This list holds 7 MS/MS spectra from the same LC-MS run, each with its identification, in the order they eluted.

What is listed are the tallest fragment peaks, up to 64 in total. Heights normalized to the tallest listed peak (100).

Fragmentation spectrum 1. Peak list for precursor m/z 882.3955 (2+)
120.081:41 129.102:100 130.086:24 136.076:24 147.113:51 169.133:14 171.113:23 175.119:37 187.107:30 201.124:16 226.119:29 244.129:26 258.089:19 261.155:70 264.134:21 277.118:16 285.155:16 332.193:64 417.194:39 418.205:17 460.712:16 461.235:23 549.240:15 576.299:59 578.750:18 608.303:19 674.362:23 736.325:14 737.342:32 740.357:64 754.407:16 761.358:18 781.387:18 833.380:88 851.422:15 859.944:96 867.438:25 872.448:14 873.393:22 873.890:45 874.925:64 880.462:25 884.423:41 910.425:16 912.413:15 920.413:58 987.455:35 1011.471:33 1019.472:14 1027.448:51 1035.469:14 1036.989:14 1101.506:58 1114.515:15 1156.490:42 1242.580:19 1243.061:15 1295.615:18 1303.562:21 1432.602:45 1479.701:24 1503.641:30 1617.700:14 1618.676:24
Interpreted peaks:
y1+: 147.113
y2+: 261.155
y3+: 332.193
y4+: 461.235
y5+: 608.303
y6+: 737.342
b5+: 549.240
b8+: 912.413
b9+: 1027.448
b10+: 1156.490
b10++: 578.750
b11+: 1303.562
b12+: 1432.602
b13+: 1503.641
y1-H2O+: 129.102
y1-NH3+: 130.086
y2-NH3+: 244.129
y9-NH3+: 1035.469
a8+: 884.423
prec-H2O++: 873.393
prec-NH3++: 873.890
imm F: 120.081
imm Y: 136.076
Suggested sequence: YGGRDYSLDEFEANK (99%)
Theoretical neutral mass: 1762.7798 Da
Cleavages seen: 8 of 14
Neutral mass: 1762.776 Da
Further peaks fit a co-eluting peptide: VANPSGNLTETYVQDR (2+, m/z 882.43): b2+ 171.113, y1+ 175.119, b3+ 285.155, y3+ 418.205, y6+ 781.387, y7+ 910.425, y8+ 1011.471, y11+ 1295.615, y13+ 1479.701

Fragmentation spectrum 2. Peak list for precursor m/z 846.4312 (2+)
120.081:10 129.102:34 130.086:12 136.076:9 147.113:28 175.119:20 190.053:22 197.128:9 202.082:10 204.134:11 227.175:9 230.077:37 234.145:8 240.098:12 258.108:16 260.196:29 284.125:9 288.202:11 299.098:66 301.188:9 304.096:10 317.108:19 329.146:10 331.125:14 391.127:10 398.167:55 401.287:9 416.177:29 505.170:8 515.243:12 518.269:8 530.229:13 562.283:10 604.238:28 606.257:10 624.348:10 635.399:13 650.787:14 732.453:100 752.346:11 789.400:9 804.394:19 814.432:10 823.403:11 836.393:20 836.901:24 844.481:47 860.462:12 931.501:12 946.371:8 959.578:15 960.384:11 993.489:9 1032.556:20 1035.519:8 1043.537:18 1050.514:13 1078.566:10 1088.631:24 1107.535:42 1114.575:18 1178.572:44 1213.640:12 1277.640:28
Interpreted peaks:
y1+: 175.119
y2+: 288.202
y3+: 401.287
y5+: 635.399
y6+: 732.453
y8+: 959.578
b1+: 190.053
b2+: 304.096
b3+: 391.127
b4+: 505.170
b5+: 604.238
b2-CH4SO+: 240.098
prec-CH4SO++: 814.432
Suggested sequence: [+42.0106]-M[+15.9949]NSNVENLPPHIIR (99%)
Theoretical neutral mass: 1690.8461 Da
Cleavages seen: 11 of 13
Neutral mass: 1690.848 Da
Further peaks fit a co-eluting peptide: NDSVVAGGGAIEM[+15.9949]ELSK (2+, m/z 846.91): y1+ 147.113, b2+ 230.077, y2+ 234.145, b3+ 317.108, b4+ 416.177, b5+ 515.243, y6+ 752.346, y9+ 993.489, y10+ 1050.514, y11+ 1107.535, y12+ 1178.572, y13+ 1277.640

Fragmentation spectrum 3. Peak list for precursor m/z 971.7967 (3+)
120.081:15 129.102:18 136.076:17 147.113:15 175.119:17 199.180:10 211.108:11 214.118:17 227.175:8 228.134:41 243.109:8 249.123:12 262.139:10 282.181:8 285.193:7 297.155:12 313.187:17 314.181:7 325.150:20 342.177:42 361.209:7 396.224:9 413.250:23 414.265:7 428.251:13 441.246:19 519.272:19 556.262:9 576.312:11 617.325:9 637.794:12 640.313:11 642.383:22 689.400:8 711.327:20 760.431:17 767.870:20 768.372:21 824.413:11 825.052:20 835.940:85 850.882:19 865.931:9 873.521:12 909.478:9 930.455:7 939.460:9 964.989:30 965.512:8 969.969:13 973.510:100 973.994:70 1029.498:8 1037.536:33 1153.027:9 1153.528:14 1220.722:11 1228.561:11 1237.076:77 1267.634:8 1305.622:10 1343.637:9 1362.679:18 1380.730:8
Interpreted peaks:
y1+: 175.119
y5+: 576.312
y6+: 689.400
y7+: 760.431
y8+: 873.521
y11+: 1220.722
y12+: 1380.730
y20++: 1153.027
y22++: 1237.076
y25++: 1343.637
b2+: 228.134
b4+: 342.177
b5+: 441.246
y8-H2O++: 428.251
y22-NH3++: 1228.561
b2-NH3+: 211.108
b4-NH3+: 325.150
a4+: 314.181
a5+: 413.250
internal GGV: 214.118
internal QGG: 243.109
imm Y: 136.076
y20++ iso1: 1153.528
Suggested sequence: VQGGVPAGSDEYEDEC[+57.0215]PHLIALSSLNR (90%)
Theoretical neutral mass: 2912.3611 Da
Cleavages seen: 11 of 26
Neutral mass: 2912.368 Da

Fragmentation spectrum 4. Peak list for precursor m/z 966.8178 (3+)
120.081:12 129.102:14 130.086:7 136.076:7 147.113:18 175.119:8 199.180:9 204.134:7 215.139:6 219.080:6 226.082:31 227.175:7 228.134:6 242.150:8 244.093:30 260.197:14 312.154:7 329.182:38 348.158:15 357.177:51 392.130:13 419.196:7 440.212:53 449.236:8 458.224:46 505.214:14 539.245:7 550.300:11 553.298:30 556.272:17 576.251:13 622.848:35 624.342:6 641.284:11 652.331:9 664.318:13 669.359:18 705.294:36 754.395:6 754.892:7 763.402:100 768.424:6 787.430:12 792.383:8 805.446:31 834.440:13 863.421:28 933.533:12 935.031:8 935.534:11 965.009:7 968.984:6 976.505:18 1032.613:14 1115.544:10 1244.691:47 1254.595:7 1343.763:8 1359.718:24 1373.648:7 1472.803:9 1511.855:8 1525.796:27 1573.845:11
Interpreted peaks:
y1+: 147.113
y2+: 204.134
y5+: 449.236
y8+: 792.383
y9+: 863.421
y10+: 976.505
y15+: 1525.796
y15++: 763.402
y21++: 1115.544
b2+: 242.150
b5+: 556.272
b6+: 669.359
b12+: 1373.648
y1-H2O+: 129.102
y1-NH3+: 130.086
y15-H2O++: 754.395
y15-NH3++: 754.892
b5-NH3+: 539.245
b6-NH3+: 652.331
internal PM[+15.9949]M[+15.9949]: 392.130
internal LPM[+15.9949]M[+15.9949]: 505.214
internal PPQNL: 550.300
internal PM[+15.9949]M[+15.9949]LA: 576.251
internal PM[+15.9949]M[+15.9949]LAE: 705.294
Suggested sequence: IQENALPM[+15.9949]M[+15.9949]LAEPPQNLIAQSQSGTGK (90%)
Theoretical neutral mass: 2897.4263 Da
Cleavages seen: 10 of 26
Neutral mass: 2897.432 Da

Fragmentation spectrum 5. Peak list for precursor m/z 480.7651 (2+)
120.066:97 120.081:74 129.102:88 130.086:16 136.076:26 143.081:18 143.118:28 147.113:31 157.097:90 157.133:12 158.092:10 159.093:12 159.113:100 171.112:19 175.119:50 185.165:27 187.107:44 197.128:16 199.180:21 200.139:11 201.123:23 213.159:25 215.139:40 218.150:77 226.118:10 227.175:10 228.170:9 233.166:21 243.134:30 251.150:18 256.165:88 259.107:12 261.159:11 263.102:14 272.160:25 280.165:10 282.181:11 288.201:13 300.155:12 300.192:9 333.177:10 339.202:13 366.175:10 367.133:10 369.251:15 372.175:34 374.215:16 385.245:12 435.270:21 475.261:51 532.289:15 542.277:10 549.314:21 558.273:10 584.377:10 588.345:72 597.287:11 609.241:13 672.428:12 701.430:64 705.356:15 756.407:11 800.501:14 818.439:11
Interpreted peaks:
y1+: 120.066
y5+: 532.289
b2+: 187.107
b3+: 300.192
b5+: 558.273
y2-H2O+: 215.139
y3-H2O+: 272.160
y4-H2O+: 385.245
y7-H2O+: 756.407
b3-H2O+: 282.181
a2+: 159.113
internal EIG: 300.155
internal LEE: 372.175
Suggested sequence: SVLEEIGLT (98%)
Theoretical neutral mass: 959.5175 Da
Cleavages seen: 5 of 8
Neutral mass: 959.516 Da

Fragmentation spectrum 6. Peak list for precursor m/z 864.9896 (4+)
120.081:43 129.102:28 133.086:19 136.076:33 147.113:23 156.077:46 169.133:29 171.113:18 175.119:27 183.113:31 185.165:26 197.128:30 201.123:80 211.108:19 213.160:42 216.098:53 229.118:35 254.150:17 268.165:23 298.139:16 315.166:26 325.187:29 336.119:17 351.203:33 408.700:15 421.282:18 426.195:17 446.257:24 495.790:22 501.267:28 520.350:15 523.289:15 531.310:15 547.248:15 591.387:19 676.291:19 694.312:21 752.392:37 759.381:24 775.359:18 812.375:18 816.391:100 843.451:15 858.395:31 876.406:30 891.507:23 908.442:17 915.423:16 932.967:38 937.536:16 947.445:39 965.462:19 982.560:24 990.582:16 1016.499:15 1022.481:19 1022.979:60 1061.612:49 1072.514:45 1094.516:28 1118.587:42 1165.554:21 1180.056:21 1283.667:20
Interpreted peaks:
y1+: 147.113
y4+: 501.267
y7+: 816.391
y7++: 408.700
y12+: 1283.667
b9+: 891.507
b9++: 446.257
b10+: 990.582
b10++: 495.790
b11+: 1061.612
b11++: 531.310
y1-H2O+: 129.102
y7-CH4SO+: 752.392
internal PAV: 268.165
internal PVQ: 325.187
internal PPII: 421.282
internal PPIIV: 520.350
internal PTPVQ: 523.289
internal PPIIVA: 591.387
Suggested sequence: EPVRAPAVAVAPTPVQPPIIVAPVATVPAM[+15.9949]PQEK (90%)
Theoretical neutral mass: 3455.9214 Da
Cleavages seen: 7 of 33
Neutral mass: 3455.929 Da

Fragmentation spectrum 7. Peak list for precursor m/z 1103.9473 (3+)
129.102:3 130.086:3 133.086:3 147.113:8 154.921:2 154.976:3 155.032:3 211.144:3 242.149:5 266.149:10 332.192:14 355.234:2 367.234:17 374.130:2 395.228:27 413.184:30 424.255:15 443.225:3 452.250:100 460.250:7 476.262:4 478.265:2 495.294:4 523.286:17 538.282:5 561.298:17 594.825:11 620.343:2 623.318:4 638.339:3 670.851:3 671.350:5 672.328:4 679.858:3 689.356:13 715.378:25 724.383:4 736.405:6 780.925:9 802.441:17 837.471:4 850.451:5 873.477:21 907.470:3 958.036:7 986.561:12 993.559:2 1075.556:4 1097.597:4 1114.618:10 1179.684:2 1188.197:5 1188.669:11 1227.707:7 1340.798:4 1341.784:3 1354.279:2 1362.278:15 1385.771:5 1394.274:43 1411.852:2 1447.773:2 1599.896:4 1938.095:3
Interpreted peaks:
y1+: 147.113
y3+: 332.192
y4+: 460.250
y5+: 561.298
y6+: 689.356
y7+: 802.441
y8+: 873.477
y9+: 986.561
y10+: 1114.618
y11+: 1227.707
y12+: 1340.798
y15+: 1599.896
y19+: 1938.095
y27++: 1394.274
b4+: 395.228
b5+: 452.250
b6+: 523.286
b7+: 620.343
y1-H2O+: 129.102
y1-NH3+: 130.086
y4-NH3+: 443.225
y6-H2O+: 671.350
y6-NH3+: 672.328
y10-NH3+: 1097.597
y27-CH4SO++: 1362.278
y27-NH3++: 1385.771
a4+: 367.234
a5+: 424.255
a6+: 495.294
internal PL: 211.144
internal LQ: 242.149
internal APP: 266.149
internal LLQ: 355.234
internal PPAM[+15.9949]: 413.184
internal PPAM[+15.9949]PL: 623.318
Suggested sequence: [-17.0265]-QGLLGAPPAM[+15.9949]PLLNGPALSTALLQLALQTQGQK (99%)
Theoretical neutral mass: 3308.8166 Da
Cleavages seen: 17 of 32
Neutral mass: 3308.820 Da

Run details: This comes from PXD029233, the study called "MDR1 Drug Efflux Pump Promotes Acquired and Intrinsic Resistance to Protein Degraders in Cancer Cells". This one is from Homo sapiens. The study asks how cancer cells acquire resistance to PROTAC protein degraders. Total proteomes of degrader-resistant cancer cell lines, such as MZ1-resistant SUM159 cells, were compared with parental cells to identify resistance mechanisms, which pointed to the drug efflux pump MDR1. Sample conditions: strain: SUM159; material: cancer cells; resistance: MZ1-resistant; extract: total proteome. Enzyme used for proteolysis: trypsin. The fragmentation method was HCD.